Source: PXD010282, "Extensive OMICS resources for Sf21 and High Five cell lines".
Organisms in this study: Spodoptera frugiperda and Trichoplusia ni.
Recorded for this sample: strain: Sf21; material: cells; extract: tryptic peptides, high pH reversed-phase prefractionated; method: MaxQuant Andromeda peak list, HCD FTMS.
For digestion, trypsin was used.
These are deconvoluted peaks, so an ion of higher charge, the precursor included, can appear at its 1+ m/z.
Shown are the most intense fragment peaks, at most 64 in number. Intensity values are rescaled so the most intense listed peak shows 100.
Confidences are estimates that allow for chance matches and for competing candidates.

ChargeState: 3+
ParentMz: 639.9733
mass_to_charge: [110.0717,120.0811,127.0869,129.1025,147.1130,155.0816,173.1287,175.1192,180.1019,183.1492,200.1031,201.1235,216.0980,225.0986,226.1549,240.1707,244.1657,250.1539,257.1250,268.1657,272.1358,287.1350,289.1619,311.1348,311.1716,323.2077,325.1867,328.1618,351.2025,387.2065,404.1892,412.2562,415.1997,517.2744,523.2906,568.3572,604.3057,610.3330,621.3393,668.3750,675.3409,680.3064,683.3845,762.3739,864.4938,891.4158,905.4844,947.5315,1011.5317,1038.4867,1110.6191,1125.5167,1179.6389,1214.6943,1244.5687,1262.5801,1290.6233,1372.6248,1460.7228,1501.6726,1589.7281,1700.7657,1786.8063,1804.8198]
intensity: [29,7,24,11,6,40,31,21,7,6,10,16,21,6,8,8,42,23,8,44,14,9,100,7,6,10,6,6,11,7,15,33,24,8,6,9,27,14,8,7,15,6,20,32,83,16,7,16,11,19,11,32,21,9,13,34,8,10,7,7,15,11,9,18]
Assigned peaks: immonium H 110.0717; immonium F 120.0811; a2 173.1287; y1 175.1192; int QA 200.1031; b2 201.1235; int SQ 216.0980; int HS 225.0986; int QQ 257.1250; y2-NH3 272.1358; int SQA 287.1350; y2 289.1619; b3-H2O 311.1716; int QAQ 328.1618; y3 404.1892; y4 517.2744; y5 604.3057; y6 675.3409; y7 762.3739; y8 891.4158; y9 1038.4867; y10 1125.5167; y11-H2O 1244.5687; y11 1262.5801; y12-H2O 1372.6248; y13-NH3 1501.6726; y14 1589.7281; y15-NH3 1700.7657; y16-H2O 1786.8063; y16 1804.8198
Assignment: ISQAQQHSFESASIDNR
Confidence: confident, 99%
Also possible: n/a
PTMs: none | Bond coverage: 14 of 16 | Specificity: one end was not made by the enzyme | Residues the ladder does not order: A4-Q6